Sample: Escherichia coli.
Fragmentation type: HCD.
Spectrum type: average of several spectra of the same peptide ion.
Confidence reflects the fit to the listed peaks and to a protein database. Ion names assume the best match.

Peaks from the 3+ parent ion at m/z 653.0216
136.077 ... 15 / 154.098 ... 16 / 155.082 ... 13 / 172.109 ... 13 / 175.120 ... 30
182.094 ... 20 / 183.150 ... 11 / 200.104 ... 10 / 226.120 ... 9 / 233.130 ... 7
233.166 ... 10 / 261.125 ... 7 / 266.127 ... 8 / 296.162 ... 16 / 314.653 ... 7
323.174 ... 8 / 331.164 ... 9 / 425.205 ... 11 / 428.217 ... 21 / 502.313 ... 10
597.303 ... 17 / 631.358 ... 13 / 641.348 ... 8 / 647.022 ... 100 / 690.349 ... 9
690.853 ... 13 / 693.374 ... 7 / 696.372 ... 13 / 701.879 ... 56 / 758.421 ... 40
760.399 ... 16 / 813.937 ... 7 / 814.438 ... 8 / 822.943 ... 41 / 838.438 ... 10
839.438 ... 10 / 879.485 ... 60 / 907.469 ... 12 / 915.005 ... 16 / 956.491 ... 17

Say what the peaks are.
a2 (172.109); y1 (175.120); b2-H2O (182.094); b2 (200.104); b3-NH3 (296.162); b4-NH3 (425.205); y4 (502.313); y5 (631.358); precursor-H2O 3+ (647.022); y11 2+ (701.879); y12 2+ (758.421); y6 (760.399); y13-H2O 2+ (813.937); y13-H2O 2+ isotope (814.438); y13 2+ (822.943); y14 2+ (879.485); y7 (907.469); y15 2+ (915.005)

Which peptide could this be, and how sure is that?
QALELPRELFEEQAKR, near certain

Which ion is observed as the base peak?
m/z 647.022 is labelled precursor-H2O 3+, which refers to the whole peptide after loss of water.

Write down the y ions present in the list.
y1, y4, y5, y6, y7, y11, y12, y13, y14 and y15.